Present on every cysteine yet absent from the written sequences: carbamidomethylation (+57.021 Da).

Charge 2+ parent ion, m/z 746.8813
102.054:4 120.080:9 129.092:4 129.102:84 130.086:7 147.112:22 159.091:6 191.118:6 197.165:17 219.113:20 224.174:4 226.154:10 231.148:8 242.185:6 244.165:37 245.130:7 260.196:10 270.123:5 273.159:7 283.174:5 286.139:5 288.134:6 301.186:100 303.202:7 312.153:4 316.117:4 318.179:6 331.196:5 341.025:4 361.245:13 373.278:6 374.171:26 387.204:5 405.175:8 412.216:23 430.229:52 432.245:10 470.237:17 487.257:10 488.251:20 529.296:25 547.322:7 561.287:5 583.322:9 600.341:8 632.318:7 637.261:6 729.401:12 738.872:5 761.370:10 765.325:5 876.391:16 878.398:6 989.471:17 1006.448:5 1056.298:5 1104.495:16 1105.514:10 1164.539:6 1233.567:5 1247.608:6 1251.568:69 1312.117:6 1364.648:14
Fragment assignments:
m/z 147.112: y1 +K
m/z 303.202: y3 +GV
m/z 432.245: y4 +E
m/z 561.287: y5 +E
m/z 632.318: y6 +A
m/z 761.370: y7 +E
m/z 876.391: y8 +D
m/z 989.471: y9 +I
m/z 1104.495: y10 +D
m/z 1251.568: y11 +F
m/z 1364.648: y12 +I
m/z 242.185: b2 +KI
m/z 129.102: y1-H2O
m/z 130.086: y1-NH3
m/z 1233.567: y11-H2O
m/z 224.174: b2-H2O
m/z 487.257: b4-NH3
m/z 600.341: b5-NH3
m/z 286.139: int(EGV)
m/z 102.054: immonium E
m/z 120.080: immonium F
Best candidate: KIFDIDEAEEGVK
Estimated confidence: 99%
Modified residues: none | Calculated mass: 1491.7457 Da | Precursor mass error: +1.6 ppm | Share of listed intensity explained: 38% | Cleavages seen: 11 of 12 | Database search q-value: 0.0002 | Neutral mass: 1491.748 Da

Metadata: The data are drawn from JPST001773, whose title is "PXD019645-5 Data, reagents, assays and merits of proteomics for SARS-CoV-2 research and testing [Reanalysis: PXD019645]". Cleaved with trypsin. MS used: Orbitrap Fusion Lumos.